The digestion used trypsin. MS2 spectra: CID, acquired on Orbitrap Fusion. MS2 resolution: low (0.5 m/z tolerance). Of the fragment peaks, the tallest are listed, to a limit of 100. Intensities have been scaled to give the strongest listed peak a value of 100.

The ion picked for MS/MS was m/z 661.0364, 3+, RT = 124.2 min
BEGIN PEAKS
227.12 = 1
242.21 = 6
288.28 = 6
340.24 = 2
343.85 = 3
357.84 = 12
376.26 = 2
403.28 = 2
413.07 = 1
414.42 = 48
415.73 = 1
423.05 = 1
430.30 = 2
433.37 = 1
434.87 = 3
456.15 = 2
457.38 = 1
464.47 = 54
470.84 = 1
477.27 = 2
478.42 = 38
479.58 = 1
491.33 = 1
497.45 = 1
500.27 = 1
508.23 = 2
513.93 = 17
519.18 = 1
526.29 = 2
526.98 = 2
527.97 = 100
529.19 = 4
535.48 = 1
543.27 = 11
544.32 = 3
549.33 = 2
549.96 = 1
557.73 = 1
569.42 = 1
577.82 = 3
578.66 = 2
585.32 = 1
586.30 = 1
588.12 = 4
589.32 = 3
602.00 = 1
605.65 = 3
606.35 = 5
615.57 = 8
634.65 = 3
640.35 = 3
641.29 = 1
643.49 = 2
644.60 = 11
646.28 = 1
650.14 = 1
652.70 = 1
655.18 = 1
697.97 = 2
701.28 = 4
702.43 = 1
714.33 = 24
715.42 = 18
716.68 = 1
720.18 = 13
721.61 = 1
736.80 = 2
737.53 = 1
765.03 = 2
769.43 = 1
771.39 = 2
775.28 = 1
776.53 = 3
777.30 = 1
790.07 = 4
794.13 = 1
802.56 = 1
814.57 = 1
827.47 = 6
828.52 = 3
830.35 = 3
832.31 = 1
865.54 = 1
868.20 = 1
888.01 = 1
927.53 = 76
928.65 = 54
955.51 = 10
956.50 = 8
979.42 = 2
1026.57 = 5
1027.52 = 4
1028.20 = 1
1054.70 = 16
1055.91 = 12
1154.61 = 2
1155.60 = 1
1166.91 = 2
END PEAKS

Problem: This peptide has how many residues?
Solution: Number of residues: 16.

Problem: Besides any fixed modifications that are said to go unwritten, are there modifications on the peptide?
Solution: Yes. The peptide carries the following: a TMT 6/10/11-plex tag on the N-terminus.

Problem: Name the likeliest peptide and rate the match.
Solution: [TMT6plex]-AAQDVLQVPELNADLR - 99%

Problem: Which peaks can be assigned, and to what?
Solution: {"288.28": "y2", "357.84": "b5(2+)", "414.42": "b6(2+)", "464.47": "y8(2+)", "478.42": "b7(2+)", "513.93": "y9(2+)", "527.97": "b8(2+)", "577.82": "y10(2+)", "588.12": "y5", "634.65": "y11(2+)", "701.28": "y6", "702.43": "y6 isotope", "714.33": "b5", "790.07": "b13(2+)", "827.47": "b6", "828.52": "b6 isotope", "830.35": "y7", "927.53": "y8", "928.65": "y8 isotope", "955.51": "b7", "956.50": "b7 isotope", "1026.57": "y9", "1054.70": "b8"}